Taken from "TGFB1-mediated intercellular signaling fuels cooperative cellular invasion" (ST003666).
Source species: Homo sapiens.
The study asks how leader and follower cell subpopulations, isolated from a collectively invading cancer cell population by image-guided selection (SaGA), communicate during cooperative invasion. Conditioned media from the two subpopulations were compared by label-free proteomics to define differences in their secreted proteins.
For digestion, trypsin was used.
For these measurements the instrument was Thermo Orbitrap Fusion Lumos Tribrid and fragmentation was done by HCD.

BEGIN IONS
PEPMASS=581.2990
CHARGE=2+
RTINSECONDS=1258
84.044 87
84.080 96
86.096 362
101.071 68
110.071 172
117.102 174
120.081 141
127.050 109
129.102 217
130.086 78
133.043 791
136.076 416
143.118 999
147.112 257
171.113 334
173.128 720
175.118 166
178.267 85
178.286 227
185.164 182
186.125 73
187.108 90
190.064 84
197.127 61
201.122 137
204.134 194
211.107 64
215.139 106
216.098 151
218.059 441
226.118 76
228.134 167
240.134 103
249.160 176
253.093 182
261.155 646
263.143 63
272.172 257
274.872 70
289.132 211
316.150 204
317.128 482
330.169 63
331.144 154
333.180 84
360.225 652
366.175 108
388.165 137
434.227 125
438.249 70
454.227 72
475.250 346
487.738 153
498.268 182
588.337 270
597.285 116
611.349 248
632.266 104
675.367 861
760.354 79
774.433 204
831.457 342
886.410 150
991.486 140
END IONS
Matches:
1) AVC[+57.0215]GVSLDVGGK, probability 99%
Mods: carbamidomethylation on C3; Matched intensity: 66%; Bond coverage: 10 of 11; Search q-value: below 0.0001; Source protein: Metalloproteinase inhibitor 2 (TIMP2, P16035); Organism: Homo sapiens; Precursor neutral mass: 1160.583 Da
Identified fragments: 147.112 y1 | 204.134 y2 | 261.155 y3 | 360.225 y4 | 475.250 y5 | 588.337 y6 | 675.367 y7 | 774.433 y8 | 831.457 y9 | 991.486 y10 | 171.113 b2 | 331.144 b3 | 388.165 b4 | 129.102 y1-H2O | 130.086 y1-NH3 | 186.125 y2-H2O | 187.108 y2-NH3 | 487.738 y10-NH3^2 | 143.118 a2 | 173.128 int. SL-CO | 190.064 int. C[+57.0215]G-CO | 201.122 int. SL | 218.059 int. C[+57.0215]G | 316.150 int. SLD | 317.128 int. VC[+57.0215]G | 84.080 imm K-NH3 | 86.096 imm L/I | 133.043 imm C(cam)